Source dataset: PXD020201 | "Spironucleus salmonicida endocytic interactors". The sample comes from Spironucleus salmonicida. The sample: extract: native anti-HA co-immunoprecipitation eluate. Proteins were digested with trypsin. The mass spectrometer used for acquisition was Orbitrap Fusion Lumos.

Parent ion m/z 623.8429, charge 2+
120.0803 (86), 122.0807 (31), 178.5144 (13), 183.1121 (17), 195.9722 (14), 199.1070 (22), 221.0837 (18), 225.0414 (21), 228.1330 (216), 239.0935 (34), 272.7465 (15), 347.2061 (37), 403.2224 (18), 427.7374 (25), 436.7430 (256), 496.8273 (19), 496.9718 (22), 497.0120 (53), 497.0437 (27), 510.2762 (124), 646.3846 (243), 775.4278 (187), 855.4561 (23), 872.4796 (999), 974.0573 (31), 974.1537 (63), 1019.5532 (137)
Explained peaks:
Imm-F	120.0803
b3	228.1330
y8-H2O++	427.7374
y8++	436.7430
y9++	510.2762
y6	646.3846
y7	775.4278
y8-NH3	855.4561
y8	872.4796
y9	1019.5532
Best candidate: AGVFPEGSLTLR
Estimated confidence: 90%
Also possible: none in contention
Mass error: -0.4 ppm; Bond coverage: 4 of 11; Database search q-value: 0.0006; Protein: glutamine--tRNA ligase (SS50377_18464, V6LCI5); Residues: 329-340; Taxon: Spironucleus salmonicida; Observed mass: 1245.671 Da; Residues the ladder does not order: A1-V3, G7-R12